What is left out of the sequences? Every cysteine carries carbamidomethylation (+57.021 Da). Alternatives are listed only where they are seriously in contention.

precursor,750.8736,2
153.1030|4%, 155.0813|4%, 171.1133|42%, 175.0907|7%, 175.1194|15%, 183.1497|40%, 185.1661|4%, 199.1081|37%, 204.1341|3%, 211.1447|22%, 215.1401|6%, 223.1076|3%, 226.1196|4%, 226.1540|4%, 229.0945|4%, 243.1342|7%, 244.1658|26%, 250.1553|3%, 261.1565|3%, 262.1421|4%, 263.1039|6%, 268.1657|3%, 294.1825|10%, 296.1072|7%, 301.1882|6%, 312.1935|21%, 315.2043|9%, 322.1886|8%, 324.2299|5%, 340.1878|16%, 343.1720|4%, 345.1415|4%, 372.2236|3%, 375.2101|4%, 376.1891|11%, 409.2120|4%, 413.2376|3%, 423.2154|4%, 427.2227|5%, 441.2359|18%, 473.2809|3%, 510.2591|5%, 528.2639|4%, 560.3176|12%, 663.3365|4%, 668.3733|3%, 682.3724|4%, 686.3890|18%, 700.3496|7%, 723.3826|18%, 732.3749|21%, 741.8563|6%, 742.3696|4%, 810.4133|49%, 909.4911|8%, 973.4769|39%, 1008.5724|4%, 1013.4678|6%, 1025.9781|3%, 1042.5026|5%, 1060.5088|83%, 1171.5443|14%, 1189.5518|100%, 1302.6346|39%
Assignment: TPIESYSYSLNAR (prob. 99%)
Formula: C66H101N17O23; Calculated mass: 1499.7256 Da; Mass error: +4.7 ppm; Explained intensity: 73%; Backbone bonds with an ion: 10 of 12; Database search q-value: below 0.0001; Protein's organism: Bombyx mori
Annotation:
175.1194 → y_1
473.2809 → y_4
560.3176 → y_5
723.3826 → y_6
810.4133 → y_7
973.4769 → y_8
1060.5088 → y_9
1189.5518 → y_10
1302.6346 → y_11
700.3496 → y_12²⁺
199.1081 → b_2
312.1935 → b_3
441.2359 → b_4
528.2639 → b_5
343.1720 → y_3-NH3
1042.5026 → y_9-H2O
1171.5443 → y_10-H2O
294.1825 → b_3-H2O
510.2591 → b_5-H2O
171.1133 → a_2
413.2376 → a_4
183.1497 → int PI-CO
211.1447 → int PI
215.1401 → int IE-CO
243.1342 → int IE
340.1878 → int PIE
427.2227 → int PIES

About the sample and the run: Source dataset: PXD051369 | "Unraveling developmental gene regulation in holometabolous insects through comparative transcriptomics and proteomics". This one is from Bombyx mori. The sample: material: whole animal; time: pupa, day 3 post-pupation; stage: pupa. Digestion of the proteins employed trypsin. Spectra from Orbitrap Exploris 480, fragmentation method HCD.